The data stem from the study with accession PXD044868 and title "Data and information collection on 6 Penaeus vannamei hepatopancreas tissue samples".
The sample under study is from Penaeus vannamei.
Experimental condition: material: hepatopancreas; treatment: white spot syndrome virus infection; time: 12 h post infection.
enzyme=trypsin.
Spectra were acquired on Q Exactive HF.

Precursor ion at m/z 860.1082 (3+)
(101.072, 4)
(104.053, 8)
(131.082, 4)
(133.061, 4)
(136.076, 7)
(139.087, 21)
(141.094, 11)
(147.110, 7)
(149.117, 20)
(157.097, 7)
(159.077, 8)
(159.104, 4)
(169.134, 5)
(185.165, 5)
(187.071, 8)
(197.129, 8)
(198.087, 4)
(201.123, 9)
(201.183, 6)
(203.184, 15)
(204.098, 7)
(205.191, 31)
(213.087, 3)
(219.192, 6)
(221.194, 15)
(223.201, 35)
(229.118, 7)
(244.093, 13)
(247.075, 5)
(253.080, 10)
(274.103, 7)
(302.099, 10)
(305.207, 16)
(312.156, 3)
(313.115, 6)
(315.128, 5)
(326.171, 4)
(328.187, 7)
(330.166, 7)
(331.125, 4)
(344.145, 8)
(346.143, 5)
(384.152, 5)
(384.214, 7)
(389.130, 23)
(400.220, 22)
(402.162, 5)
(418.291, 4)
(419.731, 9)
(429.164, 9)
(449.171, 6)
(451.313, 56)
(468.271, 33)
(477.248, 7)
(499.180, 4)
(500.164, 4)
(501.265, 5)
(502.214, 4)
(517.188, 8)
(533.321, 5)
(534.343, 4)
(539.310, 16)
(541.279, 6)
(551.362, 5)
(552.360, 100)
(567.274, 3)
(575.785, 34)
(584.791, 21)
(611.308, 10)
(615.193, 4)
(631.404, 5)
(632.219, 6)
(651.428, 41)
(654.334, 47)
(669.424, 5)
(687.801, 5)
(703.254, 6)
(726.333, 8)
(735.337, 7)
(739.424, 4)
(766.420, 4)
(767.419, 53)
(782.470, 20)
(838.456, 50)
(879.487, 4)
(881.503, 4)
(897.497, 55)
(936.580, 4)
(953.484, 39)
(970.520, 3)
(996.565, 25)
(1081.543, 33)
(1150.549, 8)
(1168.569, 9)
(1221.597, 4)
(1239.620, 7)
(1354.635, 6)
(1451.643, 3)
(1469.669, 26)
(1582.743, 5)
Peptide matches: {"[iTRAQ8plex]-YADIADQSADDLVDMVTK[iTRAQ8plex]": 0.99}
Elemental formula: C97[13C]14H180N26[15N]2O39S
Mass error: -2.6 ppm
Backbone bonds with an ion: 17 of 17
Protein: Spz1 (G5CJW3)
Residues whose order the peaks leave open: none
Fragment annotation:
101.072 → imm Q
104.053 → imm M
131.082 → internal SA-CO
136.076 → imm Y
159.077 → internal SA
187.071 → internal AD
201.123 → internal VT
229.118 → internal DI
244.093 → internal DQ
247.075 → internal DM
274.103 → internal SAD
302.099 → internal ADD
313.115 → internal DQS-H2O
315.128 → internal ADQ
328.187 → internal DLV
331.125 → internal DQS
344.145 → internal DDL
346.143 → internal VDM
389.130 → internal SADD
402.162 → internal ADQS
451.313 → y1
468.271 → b1
539.310 → b2
552.360 → y2
651.428 → y3
654.334 → b3
739.424 → a4
767.419 → b4
782.470 → y4
838.456 → b5
879.487 → y5-H2O
897.497 → y5
953.484 → b6
996.565 → y6
1081.543 → b7
1150.549 → b8-H2O
1168.569 → b8
1221.597 → b9-H2O
1239.620 → b9
1354.635 → b10
1451.643 → b11-H2O
1469.669 → b11
1582.743 → b12